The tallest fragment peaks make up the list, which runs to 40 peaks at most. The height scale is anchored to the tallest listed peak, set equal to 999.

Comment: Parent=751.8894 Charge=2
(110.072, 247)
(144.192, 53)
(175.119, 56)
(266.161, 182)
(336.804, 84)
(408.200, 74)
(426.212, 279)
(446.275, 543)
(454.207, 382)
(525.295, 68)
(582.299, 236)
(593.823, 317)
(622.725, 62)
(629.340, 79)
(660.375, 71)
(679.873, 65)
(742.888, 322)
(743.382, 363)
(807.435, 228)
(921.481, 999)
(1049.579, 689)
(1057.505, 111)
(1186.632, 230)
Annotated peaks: 175.119 -> y(1) +R, 446.275 -> y(4) +VAT, 660.375 -> y(6) +VD, 807.435 -> y(7) +F, 921.481 -> y(8) +N, 1049.579 -> y(9) +K, 525.295 -> y(9) 2+, 1186.632 -> y(10) +H, 593.823 -> y(10) 2+, 629.340 -> y(11) 2+ +A, 679.873 -> y(12) 2+ +T, 454.207 -> b(5), 582.299 -> b(6) +K, 1057.505 -> b(10), 426.212 -> a(5), 742.888 -> parent-H2O 2+, 743.382 -> parent-NH3 2+, 266.161 -> internal HK, 110.072 -> Imm-H
Likeliest peptide: SGTAHKNFVDVATR (99%)
Modifications: none | Chemical formula: C64H103N21O21 | Precursor mass error: +0.3 ppm | Share of listed intensity explained: 95% | Backbone bonds with an ion: 9 of 13 | Observed mass: 1501.764 Da | Order taken from the database: S1-G2, V9-D10, V11-T13

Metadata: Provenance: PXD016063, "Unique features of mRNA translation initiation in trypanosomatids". The study's record names Leishmania tarentolae and Trypanosoma cruzi strain CL Brener. Enzyme: trypsin. Instrument of acquisition: Q Exactive.